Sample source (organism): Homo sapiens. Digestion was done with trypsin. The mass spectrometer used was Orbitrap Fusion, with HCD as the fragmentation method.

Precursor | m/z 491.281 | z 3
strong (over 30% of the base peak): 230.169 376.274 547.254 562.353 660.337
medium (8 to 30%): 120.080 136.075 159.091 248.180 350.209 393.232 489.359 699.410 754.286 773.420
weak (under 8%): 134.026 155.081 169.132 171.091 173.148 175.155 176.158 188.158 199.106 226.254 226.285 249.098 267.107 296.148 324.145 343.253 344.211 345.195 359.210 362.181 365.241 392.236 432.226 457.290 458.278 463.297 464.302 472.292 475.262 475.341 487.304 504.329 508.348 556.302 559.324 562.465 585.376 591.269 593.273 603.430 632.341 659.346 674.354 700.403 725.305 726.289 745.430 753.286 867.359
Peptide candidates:
1. (tmt)-DSDLLHWK(tmt) - very high
Calculated monoisotopic mass: 1470.8237 Da | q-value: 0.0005 | Stretches of unproven order: none
Fragment matches: 376.274 y1, 562.353 y2, 699.410 y3, 350.209 y3(2+), 463.297 y5(2+), 345.195 b1, 432.226 b2, 547.254 b3, 660.337 b4, 773.420 b5, 632.341 a4, 745.430 a5, 296.148 int HW-CO, 324.145 int HW, 159.091 imm W, 230.169 whole tag